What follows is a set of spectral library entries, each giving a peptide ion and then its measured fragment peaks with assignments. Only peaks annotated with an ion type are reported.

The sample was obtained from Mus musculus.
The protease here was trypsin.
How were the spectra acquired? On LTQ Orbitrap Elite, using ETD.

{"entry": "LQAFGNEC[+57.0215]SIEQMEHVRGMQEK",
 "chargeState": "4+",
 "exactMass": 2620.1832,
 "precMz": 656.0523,
 "productMz": [259.1769, 260.1362, 388.1942, 519.2345, 534.3035, 576.2546, 592.2748, 648.3470, 743.3378, 743.8362, 831.4171, 896.3983, 945.9257, 984.5003, 987.9405, 1023.9800, 1044.9540, 1052.4855, 1118.0079, 1137.5410, 1147.0116, 1182.0492, 1182.5353, 1246.5573, 1247.0547, 1266.5845],
 "height": [59, 82, 78, 65, 94, 41, 36, 34, 32, 32, 28, 18, 22, 60, 18, 25, 80, 58, 50, 40, 19, 43, 100, 46, 82, 25],
 "ann": ["c2", "z2", "z3", "z4", "c5", "z5", "y5", "c6", "z12++", "z12++ isotope", "z7", "c15++", "c16++", "y8", "z16++", "c17++", "z17++", "c18++", "c19++", "c10", "z19++", "c20++", "z20++", "c21++", "c21++ isotope", "c11"]}
Certainty: 99%

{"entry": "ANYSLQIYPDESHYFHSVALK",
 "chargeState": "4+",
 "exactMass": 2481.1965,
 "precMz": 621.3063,
 "productMz": [131.0938, 203.1129, 244.1770, 315.2155, 366.1766, 501.3148, 543.2821, 566.2947, 586.7988, 638.3755, 651.3226, 708.8336, 709.3371, 768.3647, 785.4329, 923.4273, 948.5086, 1059.5332, 1085.0105, 1085.5118, 1120.5259, 1177.0790, 1182.5964, 1311.6111, 1398.6466],
 "height": [46, 61, 43, 80, 55, 42, 96, 33, 76, 85, 51, 32, 46, 64, 29, 100, 44, 47, 45, 87, 38, 82, 43, 48, 79],
 "ann": ["z1", "c2", "z2", "z3", "c3", "z5", "z9++", "c5", "z10++", "z6", "z11++", "z12++", "z12++ isotope", "c13++", "z7", "c15++", "z8", "z18++", "c18++", "c18++ isotope", "c19++", "c20++", "c10", "c11", "c12"]}
Certainty: 99%

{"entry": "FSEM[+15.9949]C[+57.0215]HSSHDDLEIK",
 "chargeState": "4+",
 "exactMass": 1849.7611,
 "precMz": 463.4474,
 "productMz": [147.1129, 165.1020, 244.1780, 252.1342, 260.1970, 373.2207, 381.1768, 413.1541, 427.2095, 486.3050, 514.2440, 528.2115, 568.7155, 582.7739, 626.2292, 683.7416, 688.2430, 716.3583, 736.3077, 740.2848, 800.8260, 801.3290, 804.8063, 805.3052, 825.3015, 844.3356, 853.4161, 861.3489, 999.3593, 1027.4766, 1043.5023, 1136.4254, 1165.5439, 1251.4520, 1472.6152, 1601.6547],
 "height": [11, 8, 19, 26, 44, 61, 61, 18, 7, 30, 18, 13, 100, 20, 54, 31, 24, 83, 47, 59, 21, 23, 19, 21, 26, 9, 9, 42, 7, 21, 10, 10, 15, 8, 25, 11],
 "ann": ["y1", "c1", "z2", "c2", "y2", "z3", "c3", "c6++", "z7++", "z4", "z9++", "c4", "c9++", "z10++", "c10++", "c11++", "c5", "z6", "z12++", "c12++", "z13++", "z13++ isotope", "c13++", "c13++ isotope", "c6", "z14++", "z7", "c14++", "c8", "z9", "y9", "c9", "z10+H", "c10", "z12+H", "z13+H"]}
Certainty: 99%

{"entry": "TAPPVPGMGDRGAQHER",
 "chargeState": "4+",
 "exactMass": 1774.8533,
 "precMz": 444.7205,
 "productMz": [159.1003, 288.1427, 419.2137, 425.2032, 441.2215, 476.7272, 505.2351, 548.7819, 553.2612, 553.6036, 554.2651, 570.7581, 599.2706, 612.8136, 624.2943, 637.3667, 676.8384, 681.3221, 697.3282, 745.3694, 768.4128, 809.8932, 838.4271, 940.4550, 953.4595, 1141.5216],
 "height": [80, 61, 79, 37, 12, 34, 21, 19, 24, 52, 34, 81, 18, 29, 22, 72, 42, 16, 25, 60, 18, 100, 33, 55, 14, 26],
 "ann": ["z1", "z2", "z7++", "z3", "y3", "z8++", "z9++", "c11++", "z4", "z16+++", "z4+H", "z10++", "z11++", "c13++", "z5", "c7", "c14++", "z6", "z13++", "c15++", "c8", "c16++", "z7+H", "c10", "z8+H", "z10+H"]}
Certainty: 99%